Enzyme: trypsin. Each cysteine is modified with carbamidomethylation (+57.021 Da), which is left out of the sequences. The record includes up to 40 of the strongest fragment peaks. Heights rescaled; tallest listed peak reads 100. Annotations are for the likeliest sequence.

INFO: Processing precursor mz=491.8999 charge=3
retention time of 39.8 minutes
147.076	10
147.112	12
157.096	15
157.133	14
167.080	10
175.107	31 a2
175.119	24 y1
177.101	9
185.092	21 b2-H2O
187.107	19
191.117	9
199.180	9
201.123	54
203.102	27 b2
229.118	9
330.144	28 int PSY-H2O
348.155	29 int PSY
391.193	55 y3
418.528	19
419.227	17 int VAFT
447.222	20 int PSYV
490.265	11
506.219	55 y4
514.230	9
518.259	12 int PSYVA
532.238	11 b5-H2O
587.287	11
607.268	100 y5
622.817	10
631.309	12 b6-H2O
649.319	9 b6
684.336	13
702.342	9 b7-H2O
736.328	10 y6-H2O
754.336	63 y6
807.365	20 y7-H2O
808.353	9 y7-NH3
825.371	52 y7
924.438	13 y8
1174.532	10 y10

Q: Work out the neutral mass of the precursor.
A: Subtract 1.00728 from the m/z and multiply the result by 3: 1472.678 Da.

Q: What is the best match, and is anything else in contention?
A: {"TTPSYVAFTDSER": 0.99}

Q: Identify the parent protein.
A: Heat shock 70 kDa protein 3 (HSP70-3, O65719), residues 40 to 52; it is shared, with other genes numbering 9.

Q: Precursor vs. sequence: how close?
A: By calculation the m/z is 491.9001, which means an error of -0.3 ppm.

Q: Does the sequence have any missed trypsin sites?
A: None were missed.

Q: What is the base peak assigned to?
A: The ion observed at m/z 607.268 is y5. It represents the last 5 residues (TDSER), charge 1+.